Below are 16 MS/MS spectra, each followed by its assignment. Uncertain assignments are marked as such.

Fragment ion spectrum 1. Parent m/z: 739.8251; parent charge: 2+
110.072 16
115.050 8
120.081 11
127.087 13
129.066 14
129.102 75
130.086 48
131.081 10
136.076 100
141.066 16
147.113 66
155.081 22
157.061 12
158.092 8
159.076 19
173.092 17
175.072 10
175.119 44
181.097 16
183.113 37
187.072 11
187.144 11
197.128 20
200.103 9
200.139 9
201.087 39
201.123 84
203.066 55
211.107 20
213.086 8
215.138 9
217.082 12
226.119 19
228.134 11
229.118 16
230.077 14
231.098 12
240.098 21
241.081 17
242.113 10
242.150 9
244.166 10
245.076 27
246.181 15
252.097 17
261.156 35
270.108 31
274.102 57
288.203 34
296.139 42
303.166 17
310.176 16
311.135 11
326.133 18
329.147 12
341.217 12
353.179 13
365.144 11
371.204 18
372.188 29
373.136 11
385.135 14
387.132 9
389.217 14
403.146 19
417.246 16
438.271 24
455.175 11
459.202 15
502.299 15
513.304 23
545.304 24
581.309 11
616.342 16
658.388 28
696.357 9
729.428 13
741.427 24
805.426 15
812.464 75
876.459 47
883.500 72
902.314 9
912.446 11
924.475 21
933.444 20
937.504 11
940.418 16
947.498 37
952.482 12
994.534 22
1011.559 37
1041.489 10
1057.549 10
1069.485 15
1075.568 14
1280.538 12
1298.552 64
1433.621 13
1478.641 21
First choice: unidentified

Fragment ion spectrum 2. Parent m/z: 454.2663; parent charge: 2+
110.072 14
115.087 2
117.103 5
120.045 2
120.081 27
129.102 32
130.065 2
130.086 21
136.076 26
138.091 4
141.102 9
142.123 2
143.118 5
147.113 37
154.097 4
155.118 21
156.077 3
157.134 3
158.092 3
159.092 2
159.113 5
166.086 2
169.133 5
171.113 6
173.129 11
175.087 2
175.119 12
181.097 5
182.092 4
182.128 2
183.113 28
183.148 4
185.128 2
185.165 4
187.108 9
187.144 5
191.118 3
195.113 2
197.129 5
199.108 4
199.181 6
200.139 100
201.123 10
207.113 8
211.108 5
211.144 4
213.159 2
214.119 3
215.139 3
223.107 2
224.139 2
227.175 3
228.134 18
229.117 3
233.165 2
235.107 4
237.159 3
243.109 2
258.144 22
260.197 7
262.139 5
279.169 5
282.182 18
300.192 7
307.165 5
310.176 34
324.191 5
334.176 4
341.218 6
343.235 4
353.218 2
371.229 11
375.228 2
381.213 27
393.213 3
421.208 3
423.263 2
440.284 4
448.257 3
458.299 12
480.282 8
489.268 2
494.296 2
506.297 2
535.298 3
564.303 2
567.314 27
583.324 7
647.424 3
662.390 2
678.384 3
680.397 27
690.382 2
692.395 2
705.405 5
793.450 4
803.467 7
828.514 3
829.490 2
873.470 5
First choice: not identified

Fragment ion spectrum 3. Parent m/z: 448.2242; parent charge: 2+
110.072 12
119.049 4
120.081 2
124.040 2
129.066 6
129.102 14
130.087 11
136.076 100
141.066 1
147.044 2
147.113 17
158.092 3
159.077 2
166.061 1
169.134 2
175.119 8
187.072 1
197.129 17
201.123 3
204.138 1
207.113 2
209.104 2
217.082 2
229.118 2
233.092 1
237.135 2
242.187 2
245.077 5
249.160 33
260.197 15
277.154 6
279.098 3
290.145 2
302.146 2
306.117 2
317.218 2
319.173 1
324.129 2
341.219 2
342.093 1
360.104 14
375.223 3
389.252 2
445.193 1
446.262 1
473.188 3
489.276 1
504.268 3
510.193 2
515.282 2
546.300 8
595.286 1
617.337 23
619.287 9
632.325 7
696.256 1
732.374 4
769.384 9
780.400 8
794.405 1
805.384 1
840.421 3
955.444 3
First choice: YIDEDIK
Confidence: strong, 95%
Mods: none
Monoisotopic mass: 894.4335 Da
Order not shown by the fragments: none
Interpreted peaks: 129.102 is y1-H2O, 130.087 is y1-NH3, 136.076 is immonium Y, 147.113 is y1, 201.123 is int. ID-CO, 217.082 is int. DE-CO, 229.118 is int. ID, 242.187 is y2-H2O, 245.077 is int. DE, 249.160 is a2, 260.197 is y2, 277.154 is b2, 342.093 is int. DED-H2O, 360.104 is int. DED, 375.223 is y3, 473.188 is int. IDED, 504.268 is y4, 619.287 is y5, 732.374 is y6

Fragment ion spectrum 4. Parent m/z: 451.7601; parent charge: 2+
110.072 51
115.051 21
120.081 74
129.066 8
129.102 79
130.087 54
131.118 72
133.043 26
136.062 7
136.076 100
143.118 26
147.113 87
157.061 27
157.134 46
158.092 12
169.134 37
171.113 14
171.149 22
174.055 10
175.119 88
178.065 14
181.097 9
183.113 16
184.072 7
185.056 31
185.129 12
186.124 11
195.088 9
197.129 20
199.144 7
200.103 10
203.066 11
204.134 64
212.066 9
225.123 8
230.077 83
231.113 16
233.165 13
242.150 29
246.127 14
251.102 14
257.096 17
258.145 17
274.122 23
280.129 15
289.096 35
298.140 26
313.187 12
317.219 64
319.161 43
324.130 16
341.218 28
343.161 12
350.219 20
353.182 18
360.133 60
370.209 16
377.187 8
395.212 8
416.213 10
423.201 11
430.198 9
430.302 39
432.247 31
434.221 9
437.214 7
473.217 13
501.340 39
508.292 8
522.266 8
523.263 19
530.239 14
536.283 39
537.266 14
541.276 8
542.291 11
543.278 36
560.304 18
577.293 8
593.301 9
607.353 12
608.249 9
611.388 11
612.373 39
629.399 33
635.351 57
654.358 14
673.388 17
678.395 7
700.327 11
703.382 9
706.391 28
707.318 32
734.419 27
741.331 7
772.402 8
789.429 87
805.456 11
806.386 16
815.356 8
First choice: IAC[Carbamidomethyl]GAIGIK
Confidence: strong, 85%
Mods: carbamidomethylation on C3
Monoisotopic mass: 901.5055 Da
Order not shown by the fragments: C3-G4, G7-I8
Interpreted peaks: 129.102 is y1-H2O, 130.087 is y1-NH3, 133.043 is immonium C(cam), 147.113 is y1, 157.134 is a2, 185.129 is b2, 317.219 is y3, 430.302 is y4, 473.217 is b5, 501.340 is y5, 772.402 is y8-NH3, 789.429 is y8

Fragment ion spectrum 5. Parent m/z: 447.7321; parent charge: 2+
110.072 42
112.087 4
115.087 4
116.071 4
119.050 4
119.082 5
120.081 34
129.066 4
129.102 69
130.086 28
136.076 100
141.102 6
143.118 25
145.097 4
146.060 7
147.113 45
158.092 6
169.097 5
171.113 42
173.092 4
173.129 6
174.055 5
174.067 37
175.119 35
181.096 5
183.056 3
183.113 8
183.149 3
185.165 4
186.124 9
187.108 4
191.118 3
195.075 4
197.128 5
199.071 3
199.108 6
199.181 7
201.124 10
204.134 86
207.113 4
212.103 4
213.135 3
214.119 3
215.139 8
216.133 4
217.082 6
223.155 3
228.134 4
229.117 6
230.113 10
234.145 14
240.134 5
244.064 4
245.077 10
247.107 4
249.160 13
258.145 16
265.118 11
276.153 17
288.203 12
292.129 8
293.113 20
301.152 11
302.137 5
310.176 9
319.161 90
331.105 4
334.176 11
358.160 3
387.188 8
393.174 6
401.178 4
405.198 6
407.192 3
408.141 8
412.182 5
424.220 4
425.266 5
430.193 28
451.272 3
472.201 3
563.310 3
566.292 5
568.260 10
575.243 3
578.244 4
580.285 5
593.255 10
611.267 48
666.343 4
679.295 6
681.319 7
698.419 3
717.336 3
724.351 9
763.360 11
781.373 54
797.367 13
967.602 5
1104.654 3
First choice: LDELNYK
Confidence: strong, 90%
Mods: none
Monoisotopic mass: 893.4494 Da
Order not shown by the fragments: none
Interpreted peaks: 129.102 is y1-H2O, 130.086 is y1-NH3, 136.076 is immonium Y, 147.113 is y1, 201.124 is a2, 229.117 is b2, 310.176 is y2, 358.160 is b3, 407.192 is y3-NH3, 424.220 is y3, 472.201 is int. DELN, 568.260 is b5-NH3, 666.343 is y5, 763.360 is y6-H2O, 781.373 is y6

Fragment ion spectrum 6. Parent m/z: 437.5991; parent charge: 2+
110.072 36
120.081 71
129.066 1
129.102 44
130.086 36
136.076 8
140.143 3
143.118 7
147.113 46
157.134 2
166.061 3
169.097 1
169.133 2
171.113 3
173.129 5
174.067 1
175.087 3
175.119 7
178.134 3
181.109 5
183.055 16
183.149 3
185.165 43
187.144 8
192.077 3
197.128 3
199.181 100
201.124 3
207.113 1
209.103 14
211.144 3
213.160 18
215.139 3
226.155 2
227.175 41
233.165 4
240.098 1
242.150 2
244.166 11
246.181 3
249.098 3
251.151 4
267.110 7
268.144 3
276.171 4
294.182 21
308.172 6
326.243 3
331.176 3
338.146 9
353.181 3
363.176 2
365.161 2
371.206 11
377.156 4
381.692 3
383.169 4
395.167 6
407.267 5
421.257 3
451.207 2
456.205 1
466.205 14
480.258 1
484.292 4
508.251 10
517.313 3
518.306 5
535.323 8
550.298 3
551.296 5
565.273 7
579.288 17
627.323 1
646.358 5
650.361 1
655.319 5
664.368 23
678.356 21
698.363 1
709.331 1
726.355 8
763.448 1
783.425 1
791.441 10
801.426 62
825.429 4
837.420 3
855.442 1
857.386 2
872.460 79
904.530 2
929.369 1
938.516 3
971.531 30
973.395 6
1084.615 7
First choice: unassigned

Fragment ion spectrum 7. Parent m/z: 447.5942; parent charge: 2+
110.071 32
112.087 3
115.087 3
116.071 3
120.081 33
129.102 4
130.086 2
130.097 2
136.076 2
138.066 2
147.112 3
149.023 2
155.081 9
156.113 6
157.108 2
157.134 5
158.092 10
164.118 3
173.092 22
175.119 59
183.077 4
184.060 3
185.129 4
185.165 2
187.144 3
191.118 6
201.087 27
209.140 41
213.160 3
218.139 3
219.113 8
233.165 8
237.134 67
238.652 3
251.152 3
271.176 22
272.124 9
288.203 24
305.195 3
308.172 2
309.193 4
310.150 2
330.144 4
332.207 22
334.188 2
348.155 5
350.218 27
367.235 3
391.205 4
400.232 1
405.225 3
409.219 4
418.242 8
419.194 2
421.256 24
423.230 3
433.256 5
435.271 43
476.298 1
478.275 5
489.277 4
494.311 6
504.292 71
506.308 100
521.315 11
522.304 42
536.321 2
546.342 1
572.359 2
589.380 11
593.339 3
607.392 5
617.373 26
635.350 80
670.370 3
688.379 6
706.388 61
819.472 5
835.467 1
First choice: not identified

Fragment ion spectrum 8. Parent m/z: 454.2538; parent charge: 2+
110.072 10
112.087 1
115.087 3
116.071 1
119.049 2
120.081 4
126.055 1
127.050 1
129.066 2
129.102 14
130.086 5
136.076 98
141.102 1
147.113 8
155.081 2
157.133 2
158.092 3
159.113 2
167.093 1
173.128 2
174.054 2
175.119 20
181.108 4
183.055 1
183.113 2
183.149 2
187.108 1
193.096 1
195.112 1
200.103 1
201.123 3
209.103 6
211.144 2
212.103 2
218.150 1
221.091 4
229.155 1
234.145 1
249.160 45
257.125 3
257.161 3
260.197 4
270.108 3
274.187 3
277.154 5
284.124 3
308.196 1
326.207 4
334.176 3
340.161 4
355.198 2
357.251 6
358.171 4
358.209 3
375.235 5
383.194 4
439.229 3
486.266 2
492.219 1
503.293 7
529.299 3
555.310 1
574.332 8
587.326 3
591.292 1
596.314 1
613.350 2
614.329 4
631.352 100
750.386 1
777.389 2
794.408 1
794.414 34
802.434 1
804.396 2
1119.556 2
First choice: LYGAQTVR
Confidence: very strong, 99%
Mods: none
Monoisotopic mass: 906.4923 Da
Order not shown by the fragments: none
Interpreted peaks: 112.087 is immonium R-NH3, 129.066 is int. GA, 136.076 is immonium Y, 158.092 is y1-NH3, 173.128 is int. TV-CO, 175.119 is y1, 183.113 is int. TV-H2O, 193.096 is int. YG-CO, 200.103 is int. AQ, 201.123 is int. TV, 221.091 is int. YG, 249.160 is a2, 257.125 is int. GAQ, 257.161 is y2-NH3, 274.187 is y2, 277.154 is b2, 334.176 is b3, 358.171 is int. GAQT, 358.209 is y3-NH3, 375.235 is y3, 486.266 is y4-NH3, 503.293 is y4, 574.332 is y5, 614.329 is y6-NH3, 631.352 is y6, 777.389 is y7-NH3, 794.414 is y7

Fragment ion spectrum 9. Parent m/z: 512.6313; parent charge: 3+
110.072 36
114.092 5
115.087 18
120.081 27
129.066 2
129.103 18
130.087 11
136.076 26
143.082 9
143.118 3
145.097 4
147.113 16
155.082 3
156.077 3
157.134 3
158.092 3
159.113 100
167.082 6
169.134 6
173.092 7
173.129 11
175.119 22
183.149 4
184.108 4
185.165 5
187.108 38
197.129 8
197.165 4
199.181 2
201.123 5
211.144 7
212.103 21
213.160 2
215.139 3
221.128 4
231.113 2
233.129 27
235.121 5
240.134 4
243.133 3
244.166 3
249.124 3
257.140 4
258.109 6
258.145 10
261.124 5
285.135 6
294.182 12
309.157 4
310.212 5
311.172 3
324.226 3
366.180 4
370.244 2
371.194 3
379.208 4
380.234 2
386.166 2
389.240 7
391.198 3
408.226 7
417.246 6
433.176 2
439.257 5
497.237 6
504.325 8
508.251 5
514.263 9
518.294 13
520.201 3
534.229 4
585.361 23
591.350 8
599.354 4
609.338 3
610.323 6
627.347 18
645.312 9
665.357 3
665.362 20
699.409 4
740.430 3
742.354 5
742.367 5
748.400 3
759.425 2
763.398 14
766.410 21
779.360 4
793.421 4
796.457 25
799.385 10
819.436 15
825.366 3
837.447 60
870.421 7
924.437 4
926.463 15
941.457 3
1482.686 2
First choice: KQEQLIPNPVLEK
Confidence: very strong, 99%
Mods: none
Monoisotopic mass: 1534.8719 Da
Order not shown by the fragments: K1-Q4, P9-V10, L11-E12
Interpreted peaks: 120.081 is b2-H2O^2, 129.103 is y1-H2O, 130.087 is y1-NH3, 147.113 is y1, 240.134 is b2-NH3, 249.124 is b4-NH3^2, 258.145 is y2-H2O, 389.240 is y3, 497.237 is b4-NH3, 514.263 is b4, 585.361 is y5, 599.354 is a5, 609.338 is b5-H2O, 610.323 is b5-NH3, 627.347 is b5, 699.409 is y6, 740.430 is b6, 796.457 is y7

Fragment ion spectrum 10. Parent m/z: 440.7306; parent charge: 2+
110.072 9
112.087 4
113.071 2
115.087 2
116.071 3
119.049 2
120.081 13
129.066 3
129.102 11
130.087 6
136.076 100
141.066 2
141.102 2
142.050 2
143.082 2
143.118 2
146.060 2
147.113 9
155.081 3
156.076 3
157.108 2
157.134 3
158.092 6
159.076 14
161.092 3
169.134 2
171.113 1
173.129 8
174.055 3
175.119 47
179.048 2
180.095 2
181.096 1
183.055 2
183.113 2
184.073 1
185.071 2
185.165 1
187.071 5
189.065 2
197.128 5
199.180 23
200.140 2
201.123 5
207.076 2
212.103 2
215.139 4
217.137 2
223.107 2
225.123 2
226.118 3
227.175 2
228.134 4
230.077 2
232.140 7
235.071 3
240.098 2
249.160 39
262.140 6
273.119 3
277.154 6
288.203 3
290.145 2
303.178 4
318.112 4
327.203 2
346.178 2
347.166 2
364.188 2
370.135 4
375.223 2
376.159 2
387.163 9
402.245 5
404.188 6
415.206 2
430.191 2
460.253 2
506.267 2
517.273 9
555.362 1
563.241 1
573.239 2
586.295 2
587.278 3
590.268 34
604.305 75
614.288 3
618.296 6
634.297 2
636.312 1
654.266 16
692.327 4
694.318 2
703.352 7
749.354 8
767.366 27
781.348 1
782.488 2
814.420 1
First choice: LYSLNDR
Confidence: strong, 95%
Mods: none
Monoisotopic mass: 879.4450 Da
Order not shown by the fragments: none
Interpreted peaks: 112.087 is immonium R-NH3, 136.076 is immonium Y, 157.108 is y1-H2O, 158.092 is y1-NH3, 173.129 is int. SL-CO, 175.119 is y1, 183.113 is int. SL-H2O, 200.140 is int. LN-CO, 201.123 is int. SL, 228.134 is int. LN, 230.077 is int. ND, 249.160 is a2, 273.119 is y2-NH3, 277.154 is b2, 290.145 is y2, 346.178 is b3-H2O, 364.188 is b3, 387.163 is y3-NH3, 404.188 is y3, 430.191 is int. SLND, 517.273 is y4, 586.295 is y5-H2O, 587.278 is y5-NH3, 604.305 is y5, 749.354 is y6-H2O, 767.366 is y6

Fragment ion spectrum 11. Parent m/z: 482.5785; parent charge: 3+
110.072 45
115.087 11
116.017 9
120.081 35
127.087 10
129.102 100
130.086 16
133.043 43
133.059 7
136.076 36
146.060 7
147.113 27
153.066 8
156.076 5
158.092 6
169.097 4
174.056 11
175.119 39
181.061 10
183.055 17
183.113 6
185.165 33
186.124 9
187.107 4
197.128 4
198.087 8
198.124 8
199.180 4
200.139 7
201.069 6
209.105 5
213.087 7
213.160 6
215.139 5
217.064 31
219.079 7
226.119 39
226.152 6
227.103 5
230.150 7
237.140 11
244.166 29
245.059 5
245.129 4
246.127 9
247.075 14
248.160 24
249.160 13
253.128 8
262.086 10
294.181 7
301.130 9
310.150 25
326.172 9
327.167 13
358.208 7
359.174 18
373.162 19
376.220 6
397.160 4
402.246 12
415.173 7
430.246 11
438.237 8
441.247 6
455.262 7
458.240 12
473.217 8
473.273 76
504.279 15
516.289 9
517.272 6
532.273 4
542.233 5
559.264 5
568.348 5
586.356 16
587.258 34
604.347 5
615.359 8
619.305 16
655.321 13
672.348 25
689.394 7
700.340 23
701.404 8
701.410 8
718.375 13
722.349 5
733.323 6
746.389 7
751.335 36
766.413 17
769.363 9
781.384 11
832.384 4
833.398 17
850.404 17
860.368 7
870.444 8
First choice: unassigned

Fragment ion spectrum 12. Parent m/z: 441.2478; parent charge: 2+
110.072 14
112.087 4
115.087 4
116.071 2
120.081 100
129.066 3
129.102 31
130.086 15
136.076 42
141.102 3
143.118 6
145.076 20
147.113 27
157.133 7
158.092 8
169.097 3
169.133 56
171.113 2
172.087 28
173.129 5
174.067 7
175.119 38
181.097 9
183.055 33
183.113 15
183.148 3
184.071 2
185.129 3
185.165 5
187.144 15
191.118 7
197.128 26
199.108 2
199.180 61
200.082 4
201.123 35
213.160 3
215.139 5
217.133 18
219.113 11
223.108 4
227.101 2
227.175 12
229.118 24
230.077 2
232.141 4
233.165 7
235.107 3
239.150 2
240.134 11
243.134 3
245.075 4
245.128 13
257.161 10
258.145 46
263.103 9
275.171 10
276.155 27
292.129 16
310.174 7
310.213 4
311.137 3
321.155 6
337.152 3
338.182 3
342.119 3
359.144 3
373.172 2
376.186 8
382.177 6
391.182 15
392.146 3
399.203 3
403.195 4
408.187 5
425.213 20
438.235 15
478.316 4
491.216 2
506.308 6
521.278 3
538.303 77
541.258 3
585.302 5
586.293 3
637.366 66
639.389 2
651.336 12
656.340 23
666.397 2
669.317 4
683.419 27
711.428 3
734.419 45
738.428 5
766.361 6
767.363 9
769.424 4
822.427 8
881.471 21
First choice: FPVLSYR
Confidence: strong, 95%
Mods: none
Monoisotopic mass: 880.4807 Da
Order not shown by the fragments: none
Interpreted peaks: 112.087 is immonium R-NH3, 120.081 is immonium F, 136.076 is immonium Y, 158.092 is y1-NH3, 175.119 is y1, 217.133 is a2, 245.128 is b2, 310.213 is int. PVL, 321.155 is y2-NH3, 338.182 is y2, 408.187 is y3-NH3, 425.213 is y3, 538.303 is y4, 637.366 is y5, 734.419 is y6

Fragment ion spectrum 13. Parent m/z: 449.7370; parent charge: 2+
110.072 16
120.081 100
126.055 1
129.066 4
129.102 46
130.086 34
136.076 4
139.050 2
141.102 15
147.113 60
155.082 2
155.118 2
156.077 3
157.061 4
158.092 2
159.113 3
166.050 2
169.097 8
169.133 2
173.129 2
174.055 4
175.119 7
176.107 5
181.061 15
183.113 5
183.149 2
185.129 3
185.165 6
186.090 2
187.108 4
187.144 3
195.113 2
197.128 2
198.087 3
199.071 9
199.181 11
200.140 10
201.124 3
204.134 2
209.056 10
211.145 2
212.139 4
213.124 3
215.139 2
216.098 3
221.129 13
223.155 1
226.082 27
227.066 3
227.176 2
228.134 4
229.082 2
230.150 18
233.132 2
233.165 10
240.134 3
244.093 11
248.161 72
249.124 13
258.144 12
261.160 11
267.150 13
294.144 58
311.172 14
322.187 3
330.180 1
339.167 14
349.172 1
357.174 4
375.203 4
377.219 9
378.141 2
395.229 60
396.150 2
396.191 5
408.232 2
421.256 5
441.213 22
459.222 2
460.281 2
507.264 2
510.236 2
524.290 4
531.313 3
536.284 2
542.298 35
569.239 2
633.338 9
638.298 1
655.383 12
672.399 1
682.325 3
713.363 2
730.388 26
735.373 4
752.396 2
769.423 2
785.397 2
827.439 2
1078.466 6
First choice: ENLFFTK
Confidence: very strong, 98%
Mods: none
Monoisotopic mass: 897.4596 Da
Order not shown by the fragments: none
Interpreted peaks: 120.081 is immonium F, 129.102 is y1-H2O, 130.086 is y1-NH3, 147.113 is y1, 200.140 is int. NL-CO, 216.098 is a2, 221.129 is int. FT-CO, 226.082 is b2-H2O, 227.066 is b2-NH3, 228.134 is int. NL, 230.150 is y2-H2O, 233.165 is int. LF-CO, 244.093 is b2, 248.161 is y2, 249.124 is int. FT, 261.160 is int. LF, 339.167 is b3-H2O, 357.174 is b3, 375.203 is int. NLF, 377.219 is y3-H2O, 395.229 is y3, 396.191 is int. FFT, 408.232 is int. LFF, 524.290 is y4-H2O, 542.298 is y4, 655.383 is y5, 752.396 is y6-NH3, 769.423 is y6

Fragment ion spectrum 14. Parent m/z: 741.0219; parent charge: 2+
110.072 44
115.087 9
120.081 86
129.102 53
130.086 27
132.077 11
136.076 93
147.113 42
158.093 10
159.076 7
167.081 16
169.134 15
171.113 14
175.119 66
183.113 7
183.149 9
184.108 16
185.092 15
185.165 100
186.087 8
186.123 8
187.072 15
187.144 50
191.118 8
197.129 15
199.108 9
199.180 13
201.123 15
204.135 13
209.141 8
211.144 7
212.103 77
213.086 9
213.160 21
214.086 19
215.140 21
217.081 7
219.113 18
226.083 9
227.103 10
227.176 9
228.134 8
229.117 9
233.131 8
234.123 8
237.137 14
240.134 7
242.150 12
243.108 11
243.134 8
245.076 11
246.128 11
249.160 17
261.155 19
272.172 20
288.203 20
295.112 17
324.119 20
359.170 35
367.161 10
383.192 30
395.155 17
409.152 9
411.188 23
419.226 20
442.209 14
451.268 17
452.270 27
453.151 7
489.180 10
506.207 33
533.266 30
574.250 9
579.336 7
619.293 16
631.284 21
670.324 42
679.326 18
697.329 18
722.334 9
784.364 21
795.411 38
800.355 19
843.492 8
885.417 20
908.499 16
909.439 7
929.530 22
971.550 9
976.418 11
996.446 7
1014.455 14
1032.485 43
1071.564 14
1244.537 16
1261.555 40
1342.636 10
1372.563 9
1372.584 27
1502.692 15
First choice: unidentified

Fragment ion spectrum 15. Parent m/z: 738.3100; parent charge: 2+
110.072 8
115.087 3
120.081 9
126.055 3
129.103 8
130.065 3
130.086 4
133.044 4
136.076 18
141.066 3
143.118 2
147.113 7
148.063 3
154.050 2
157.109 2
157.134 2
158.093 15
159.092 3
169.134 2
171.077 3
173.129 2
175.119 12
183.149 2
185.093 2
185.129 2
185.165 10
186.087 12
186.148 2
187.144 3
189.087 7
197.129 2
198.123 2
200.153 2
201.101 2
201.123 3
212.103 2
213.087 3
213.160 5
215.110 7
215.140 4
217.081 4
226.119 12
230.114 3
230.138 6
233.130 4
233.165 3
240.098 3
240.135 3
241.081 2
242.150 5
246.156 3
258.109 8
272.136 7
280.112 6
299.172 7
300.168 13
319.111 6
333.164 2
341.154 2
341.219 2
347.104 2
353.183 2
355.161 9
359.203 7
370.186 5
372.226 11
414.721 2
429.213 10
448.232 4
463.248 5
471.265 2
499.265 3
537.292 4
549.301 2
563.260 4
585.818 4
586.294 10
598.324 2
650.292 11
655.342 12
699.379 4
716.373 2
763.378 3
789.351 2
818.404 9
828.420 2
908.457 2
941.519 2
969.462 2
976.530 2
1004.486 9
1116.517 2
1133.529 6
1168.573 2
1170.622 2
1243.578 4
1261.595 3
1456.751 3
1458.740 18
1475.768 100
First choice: no peptide assigned

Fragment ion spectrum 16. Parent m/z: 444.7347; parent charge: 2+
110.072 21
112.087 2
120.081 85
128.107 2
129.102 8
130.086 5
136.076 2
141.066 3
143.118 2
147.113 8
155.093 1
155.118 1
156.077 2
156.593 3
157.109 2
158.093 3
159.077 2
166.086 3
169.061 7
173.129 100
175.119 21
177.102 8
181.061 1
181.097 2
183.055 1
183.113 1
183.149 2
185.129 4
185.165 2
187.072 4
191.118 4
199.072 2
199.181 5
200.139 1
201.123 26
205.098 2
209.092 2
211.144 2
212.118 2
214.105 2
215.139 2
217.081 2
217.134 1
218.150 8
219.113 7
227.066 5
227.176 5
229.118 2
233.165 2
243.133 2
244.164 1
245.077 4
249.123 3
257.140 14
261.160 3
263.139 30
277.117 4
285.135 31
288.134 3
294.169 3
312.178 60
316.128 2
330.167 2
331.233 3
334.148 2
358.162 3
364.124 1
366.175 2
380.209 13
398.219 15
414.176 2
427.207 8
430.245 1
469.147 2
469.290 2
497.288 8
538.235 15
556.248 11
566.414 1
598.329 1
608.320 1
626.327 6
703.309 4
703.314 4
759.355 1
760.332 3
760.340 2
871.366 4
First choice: unknown

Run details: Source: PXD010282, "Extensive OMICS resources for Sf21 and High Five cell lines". The study covers Spodoptera frugiperda and Trichoplusia ni. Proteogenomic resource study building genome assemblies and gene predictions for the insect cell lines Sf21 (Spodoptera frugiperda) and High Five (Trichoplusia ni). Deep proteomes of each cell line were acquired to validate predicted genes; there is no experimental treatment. Digestion enzyme: trypsin. These are deconvoluted peaks, so an ion of higher charge, the precursor included, can appear at its 1+ m/z.